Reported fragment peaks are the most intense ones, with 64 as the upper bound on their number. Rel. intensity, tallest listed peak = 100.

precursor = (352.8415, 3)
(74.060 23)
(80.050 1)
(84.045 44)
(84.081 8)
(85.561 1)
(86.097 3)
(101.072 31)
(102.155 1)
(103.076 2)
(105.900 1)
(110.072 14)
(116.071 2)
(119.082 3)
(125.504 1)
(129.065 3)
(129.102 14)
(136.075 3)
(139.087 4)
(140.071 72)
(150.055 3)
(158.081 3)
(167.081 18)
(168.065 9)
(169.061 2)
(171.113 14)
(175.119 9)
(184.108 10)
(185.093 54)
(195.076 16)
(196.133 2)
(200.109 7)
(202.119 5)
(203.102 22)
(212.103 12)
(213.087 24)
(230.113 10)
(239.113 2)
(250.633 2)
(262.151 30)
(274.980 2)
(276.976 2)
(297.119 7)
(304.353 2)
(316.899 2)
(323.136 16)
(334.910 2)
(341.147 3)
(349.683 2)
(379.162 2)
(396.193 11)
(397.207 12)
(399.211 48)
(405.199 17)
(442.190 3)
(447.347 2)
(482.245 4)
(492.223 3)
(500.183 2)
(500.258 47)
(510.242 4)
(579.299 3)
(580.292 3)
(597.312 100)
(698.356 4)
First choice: ETQTPTHSR 0.99
Formula: C42H69N15O17 | Monoisotopic mass: 1055.4996 Da | Explained intensity: 59% | Backbone bonds with an ion: 6 of 8 | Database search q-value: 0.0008 | Organism: Homo sapiens | Order not shown by the fragments: E1-Q3
Ions assigned: 74.060 (imm(T)), 84.045 (imm(E-H2O)), 101.072 (imm(Q)), 110.072 (imm(H)), 175.119 (y1), 200.109 (y3++), 202.119 (int. TQ-CO), 203.102 (a2), 212.103 (int. TQ-H2O), 213.087 (b2-H2O), 230.113 (int. TQ), 239.113 (int. TH), 250.633 (y4++), 262.151 (y2), 341.147 (b3-H2O), 349.683 (y6++), 399.211 (y3), 405.199 (y7-NH3++), 442.190 (b4-H2O), 482.245 (y4-H2O), 500.258 (y4), 579.299 (y5-H2O), 597.312 (y5), 698.356 (y6)

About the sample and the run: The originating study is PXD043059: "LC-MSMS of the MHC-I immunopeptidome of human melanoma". The biological source of the sample is Homo sapiens. The sample: extract: MHC class I immunoprecipitated peptides. The peptides under study were measured in the absence of a protease digestion step. Instrument used: orbitrap.